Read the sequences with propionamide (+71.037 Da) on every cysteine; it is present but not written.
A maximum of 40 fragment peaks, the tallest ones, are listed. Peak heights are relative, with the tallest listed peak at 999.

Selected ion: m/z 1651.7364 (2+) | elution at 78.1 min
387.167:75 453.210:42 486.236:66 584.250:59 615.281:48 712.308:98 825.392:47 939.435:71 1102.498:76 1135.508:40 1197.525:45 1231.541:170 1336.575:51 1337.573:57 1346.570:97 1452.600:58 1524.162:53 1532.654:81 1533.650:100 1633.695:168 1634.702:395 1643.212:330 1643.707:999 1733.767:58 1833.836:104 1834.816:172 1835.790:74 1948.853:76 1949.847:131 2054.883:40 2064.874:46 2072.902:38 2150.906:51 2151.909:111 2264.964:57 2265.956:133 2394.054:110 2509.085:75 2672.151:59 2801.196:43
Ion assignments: 453.210 -> y3 +YDR, 584.250 -> y4 +M, 712.308 -> y5 +Q, 825.392 -> y6 +I, 939.435 -> y7 +N, 1102.498 -> y8 +Y, 1231.541 -> y9 +E, 1346.570 -> y10 +D, 1532.654 -> y11 +W, 1633.695 -> y12 +T, 1948.853 -> y15 +DTV, 2150.906 -> y17 +SD, 387.167 -> b3-NH3, 486.236 -> b4-NH3, 615.281 -> b5-NH3, 1135.508 -> b9-NH3, 1336.575 -> b11-H2O, 1337.573 -> b11-NH3, 1452.600 -> b12-NH3, 1643.212 -> precursor-NH3++, 1533.650 -> y11 isotope, 1643.707 -> precursor-NH3++ isotope, 1949.847 -> y15 isotope, 2151.909 -> y17 isotope
Proposed sequence: QQFVEYDKNSDDTVTWDEYNIQMYDR
P(correct): 0.90
Formula: C144H204N36O52S
Bond coverage: 12 of 25
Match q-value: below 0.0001
Taxon: Homo sapiens

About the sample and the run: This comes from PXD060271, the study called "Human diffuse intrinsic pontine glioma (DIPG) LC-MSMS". The sample was prepared from Homo sapiens. The protease here was trypsin. Mass spectrometer Q Exactive HF, fragmentation HCD.